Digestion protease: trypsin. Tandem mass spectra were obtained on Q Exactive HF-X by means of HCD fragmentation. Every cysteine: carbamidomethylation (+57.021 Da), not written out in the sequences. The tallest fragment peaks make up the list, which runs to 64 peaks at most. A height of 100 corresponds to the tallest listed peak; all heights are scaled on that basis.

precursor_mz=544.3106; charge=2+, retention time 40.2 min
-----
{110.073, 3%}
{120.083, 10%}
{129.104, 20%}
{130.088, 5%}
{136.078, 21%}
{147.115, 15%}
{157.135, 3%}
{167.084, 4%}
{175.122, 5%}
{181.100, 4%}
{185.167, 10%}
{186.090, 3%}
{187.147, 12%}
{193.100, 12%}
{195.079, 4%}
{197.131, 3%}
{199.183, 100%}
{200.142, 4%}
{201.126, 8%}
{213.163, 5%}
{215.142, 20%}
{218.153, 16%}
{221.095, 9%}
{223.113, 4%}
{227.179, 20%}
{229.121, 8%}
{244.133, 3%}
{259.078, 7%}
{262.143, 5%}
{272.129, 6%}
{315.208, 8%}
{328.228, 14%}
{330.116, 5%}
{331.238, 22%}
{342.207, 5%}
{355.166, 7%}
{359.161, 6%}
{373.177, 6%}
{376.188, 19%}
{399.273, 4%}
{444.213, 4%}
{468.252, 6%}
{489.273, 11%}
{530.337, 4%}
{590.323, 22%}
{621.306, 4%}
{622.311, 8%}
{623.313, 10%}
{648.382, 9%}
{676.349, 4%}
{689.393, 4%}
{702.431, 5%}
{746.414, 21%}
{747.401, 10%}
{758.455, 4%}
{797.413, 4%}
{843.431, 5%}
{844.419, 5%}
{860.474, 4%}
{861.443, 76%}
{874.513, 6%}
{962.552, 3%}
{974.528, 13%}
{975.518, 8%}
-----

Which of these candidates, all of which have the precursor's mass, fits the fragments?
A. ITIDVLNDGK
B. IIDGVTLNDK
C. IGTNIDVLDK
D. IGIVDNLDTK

B = IIDGVTLNDK.

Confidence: 99%
Peak labels: 129.104 y1-H2O | 130.088 y1-NH3 | 147.115 y1 | 187.147 int. TL-CO | 197.131 int. TL-H2O | 199.183 a2 | 201.126 int. VT | 215.142 int. TL | 227.179 b2 | 229.121 int. ID | 244.133 y2-H2O | 262.143 y2 | 272.129 int. DGV | 342.207 b3 | 359.161 y3-NH3 | 373.177 int. DGVT | 376.188 y3 | 444.213 int. TLND | 489.273 y4 | 590.323 y5 | 689.393 y6 | 746.414 y7 | 843.431 y8-H2O | 844.419 y8-NH3 | 861.443 y8 | 974.528 y9